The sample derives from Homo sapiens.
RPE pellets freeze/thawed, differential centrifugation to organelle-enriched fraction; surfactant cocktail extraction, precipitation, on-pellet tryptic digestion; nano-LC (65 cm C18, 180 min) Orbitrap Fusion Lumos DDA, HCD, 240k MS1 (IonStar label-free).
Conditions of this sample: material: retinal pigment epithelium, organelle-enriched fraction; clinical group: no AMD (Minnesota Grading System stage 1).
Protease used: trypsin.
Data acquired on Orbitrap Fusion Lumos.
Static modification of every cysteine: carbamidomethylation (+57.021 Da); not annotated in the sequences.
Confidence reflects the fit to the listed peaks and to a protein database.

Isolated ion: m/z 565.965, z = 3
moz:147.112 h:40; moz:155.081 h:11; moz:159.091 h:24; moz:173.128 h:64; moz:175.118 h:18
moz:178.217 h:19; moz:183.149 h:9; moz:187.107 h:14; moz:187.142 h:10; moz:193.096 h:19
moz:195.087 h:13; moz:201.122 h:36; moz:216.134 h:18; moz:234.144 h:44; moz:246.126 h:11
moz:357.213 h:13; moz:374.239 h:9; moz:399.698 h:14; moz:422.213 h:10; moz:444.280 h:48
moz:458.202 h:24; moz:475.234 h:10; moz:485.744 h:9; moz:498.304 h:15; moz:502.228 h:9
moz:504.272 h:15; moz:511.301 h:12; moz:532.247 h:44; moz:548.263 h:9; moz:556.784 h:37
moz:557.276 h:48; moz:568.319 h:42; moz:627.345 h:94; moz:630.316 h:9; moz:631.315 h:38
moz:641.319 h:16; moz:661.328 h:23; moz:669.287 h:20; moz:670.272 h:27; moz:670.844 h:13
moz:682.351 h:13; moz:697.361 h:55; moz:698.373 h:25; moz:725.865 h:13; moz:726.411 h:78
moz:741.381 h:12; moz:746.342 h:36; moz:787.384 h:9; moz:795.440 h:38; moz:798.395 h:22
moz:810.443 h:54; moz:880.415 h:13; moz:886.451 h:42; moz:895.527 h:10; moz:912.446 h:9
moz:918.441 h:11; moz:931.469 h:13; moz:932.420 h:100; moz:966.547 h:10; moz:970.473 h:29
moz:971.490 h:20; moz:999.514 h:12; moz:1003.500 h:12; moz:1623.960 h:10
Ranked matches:
1) IRDLEVCLEGHQVK	99%
Modified residues: only the fixed ones | Theoretical neutral mass: 1694.8774 Da | Backbone bonds with an ion: 10 of 13 | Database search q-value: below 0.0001 | Source protein: Liprin-beta-2 (PPFIBP2, Q8ND30) | Neutral mass: 1694.873 Da | Residues whose order the peaks leave open: I1-L4
Explained peaks: [(147.112, "y1"), (357.213, "y3-NH3"), (374.239, "y3"), (422.213, "internal-GHQV"), (485.744, "y8^2"), (498.304, "b4"), (511.301, "y4"), (568.319, "y5"), (627.345, "b5"), (697.361, "y6"), (725.865, "b12^2"), (726.411, "b6"), (810.443, "y7"), (886.451, "b7"), (970.473, "y8"), (999.514, "b8")]